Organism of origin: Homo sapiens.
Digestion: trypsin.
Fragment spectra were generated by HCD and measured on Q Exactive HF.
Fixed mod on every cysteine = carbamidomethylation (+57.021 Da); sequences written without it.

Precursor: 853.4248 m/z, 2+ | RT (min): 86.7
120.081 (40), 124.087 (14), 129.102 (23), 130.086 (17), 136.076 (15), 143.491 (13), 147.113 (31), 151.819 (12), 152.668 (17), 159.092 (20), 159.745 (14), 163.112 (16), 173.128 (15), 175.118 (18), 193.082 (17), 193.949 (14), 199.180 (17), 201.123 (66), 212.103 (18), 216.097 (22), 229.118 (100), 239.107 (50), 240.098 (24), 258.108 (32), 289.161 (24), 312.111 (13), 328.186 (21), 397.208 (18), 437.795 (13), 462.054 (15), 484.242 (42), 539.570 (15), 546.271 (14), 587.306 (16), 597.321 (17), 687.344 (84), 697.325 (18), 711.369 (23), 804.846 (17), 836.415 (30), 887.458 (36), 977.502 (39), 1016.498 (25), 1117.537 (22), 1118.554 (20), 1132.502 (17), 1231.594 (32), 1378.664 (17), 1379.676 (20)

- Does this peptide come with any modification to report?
  None.

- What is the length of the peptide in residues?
  The peptide has 15 residues.

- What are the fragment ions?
  y1 +R = 175.118, y2 +N = 289.161, y6 = 687.344, y8 +SL = 887.458, y9 +E = 1016.498, y10 +T = 1117.537, y11 +N = 1231.594, y12 +F = 1378.664, b2 +DL = 229.118, b3 +V = 328.186, a2 = 201.123, imm F = 120.081, y12 isotope = 1379.676

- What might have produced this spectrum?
  DLVFNTESLPSVDNR
Reliability: very strong
Next best: none close

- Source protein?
  Ubiquitin carboxyl-terminal hydrolase 34 (USP34, Q70CQ2), residues 674 to 688.

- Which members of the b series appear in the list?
  b2 and b3.

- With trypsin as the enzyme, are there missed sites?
  Missed sites: 0.

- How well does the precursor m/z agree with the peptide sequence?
  +1.9 ppm, based on a calculated m/z of 853.4232.